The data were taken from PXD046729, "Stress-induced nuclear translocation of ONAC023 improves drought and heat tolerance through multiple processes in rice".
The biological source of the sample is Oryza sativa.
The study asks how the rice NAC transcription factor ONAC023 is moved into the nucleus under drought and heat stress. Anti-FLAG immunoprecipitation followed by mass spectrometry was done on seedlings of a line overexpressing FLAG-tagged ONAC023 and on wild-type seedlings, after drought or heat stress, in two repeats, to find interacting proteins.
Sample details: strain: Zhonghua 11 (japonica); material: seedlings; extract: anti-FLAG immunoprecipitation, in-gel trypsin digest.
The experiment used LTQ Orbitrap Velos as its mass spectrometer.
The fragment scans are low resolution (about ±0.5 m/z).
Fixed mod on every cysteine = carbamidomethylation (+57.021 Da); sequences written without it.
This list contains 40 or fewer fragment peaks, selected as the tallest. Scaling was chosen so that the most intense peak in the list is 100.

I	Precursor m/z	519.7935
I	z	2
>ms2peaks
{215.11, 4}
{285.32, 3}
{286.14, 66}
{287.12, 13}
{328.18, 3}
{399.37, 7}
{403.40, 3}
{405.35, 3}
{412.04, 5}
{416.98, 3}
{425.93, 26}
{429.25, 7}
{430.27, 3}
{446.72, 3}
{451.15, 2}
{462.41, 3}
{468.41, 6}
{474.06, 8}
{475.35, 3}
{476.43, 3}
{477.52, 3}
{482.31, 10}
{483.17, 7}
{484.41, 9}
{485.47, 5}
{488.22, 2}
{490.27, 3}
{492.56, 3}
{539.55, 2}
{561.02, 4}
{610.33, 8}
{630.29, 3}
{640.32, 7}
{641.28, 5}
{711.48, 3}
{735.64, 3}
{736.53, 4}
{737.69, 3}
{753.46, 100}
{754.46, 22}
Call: SVVIIKS(ph)GR 99%
Modifications: phosphorylation on S7; Calculated mass: 1037.5634 Da; Mass error: +8.7 ppm; Bond coverage: 1 of 8; Neutral mass: 1037.572 Da; Residues whose order the peaks leave open: S1-V3, I4-R9
Peak annotations: 286.14: b3, 429.25: y4-H3PO4, 484.41: a5, 753.46: y6